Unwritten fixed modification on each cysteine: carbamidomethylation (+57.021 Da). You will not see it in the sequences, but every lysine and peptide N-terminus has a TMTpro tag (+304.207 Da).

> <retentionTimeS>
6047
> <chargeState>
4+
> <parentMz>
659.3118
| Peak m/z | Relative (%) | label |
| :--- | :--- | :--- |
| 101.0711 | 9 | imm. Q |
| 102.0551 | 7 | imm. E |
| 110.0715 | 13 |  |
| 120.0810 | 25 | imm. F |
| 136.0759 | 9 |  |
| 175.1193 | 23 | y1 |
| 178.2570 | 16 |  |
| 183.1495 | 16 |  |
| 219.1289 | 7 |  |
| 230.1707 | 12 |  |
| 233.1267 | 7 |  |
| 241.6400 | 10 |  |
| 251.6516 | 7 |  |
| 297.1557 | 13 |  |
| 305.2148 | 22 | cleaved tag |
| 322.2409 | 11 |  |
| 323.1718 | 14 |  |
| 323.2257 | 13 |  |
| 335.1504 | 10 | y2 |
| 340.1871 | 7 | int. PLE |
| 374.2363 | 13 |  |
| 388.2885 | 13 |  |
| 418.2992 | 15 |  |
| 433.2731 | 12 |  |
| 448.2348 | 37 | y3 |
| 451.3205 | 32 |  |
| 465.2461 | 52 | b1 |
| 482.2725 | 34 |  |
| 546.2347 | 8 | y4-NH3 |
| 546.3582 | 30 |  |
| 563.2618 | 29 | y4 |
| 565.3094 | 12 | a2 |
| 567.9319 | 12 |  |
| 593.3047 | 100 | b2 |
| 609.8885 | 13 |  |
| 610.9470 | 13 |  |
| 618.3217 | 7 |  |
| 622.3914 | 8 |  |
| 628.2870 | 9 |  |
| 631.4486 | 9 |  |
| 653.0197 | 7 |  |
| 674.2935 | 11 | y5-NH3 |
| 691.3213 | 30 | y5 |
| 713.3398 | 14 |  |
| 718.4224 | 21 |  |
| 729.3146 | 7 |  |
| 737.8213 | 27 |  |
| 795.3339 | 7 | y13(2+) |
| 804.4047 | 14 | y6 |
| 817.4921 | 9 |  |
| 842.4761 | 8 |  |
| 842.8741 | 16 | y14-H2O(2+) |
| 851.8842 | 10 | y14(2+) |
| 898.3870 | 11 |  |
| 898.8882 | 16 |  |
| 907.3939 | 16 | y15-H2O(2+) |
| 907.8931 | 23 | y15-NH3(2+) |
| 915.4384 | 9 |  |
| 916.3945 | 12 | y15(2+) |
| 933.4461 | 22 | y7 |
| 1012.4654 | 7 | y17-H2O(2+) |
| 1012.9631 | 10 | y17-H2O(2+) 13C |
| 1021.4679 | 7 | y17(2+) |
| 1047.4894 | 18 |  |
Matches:
1. CQPLELDGLGFEELQDLCR with a calcium ion in place of two protons (+37.947 Da); the site is not settled - fairly confident
Source protein: Troponin I, cardiac muscle (Tnni3, P48787)
Taxon: Mus musculus

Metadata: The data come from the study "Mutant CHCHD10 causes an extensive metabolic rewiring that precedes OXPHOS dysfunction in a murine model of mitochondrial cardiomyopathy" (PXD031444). Species of origin: Mus musculus. Experimental condition: material: heart. Proteins were proteolysed with trypsin. Fragmentation: HCD; instrument: Orbitrap Fusion Lumos.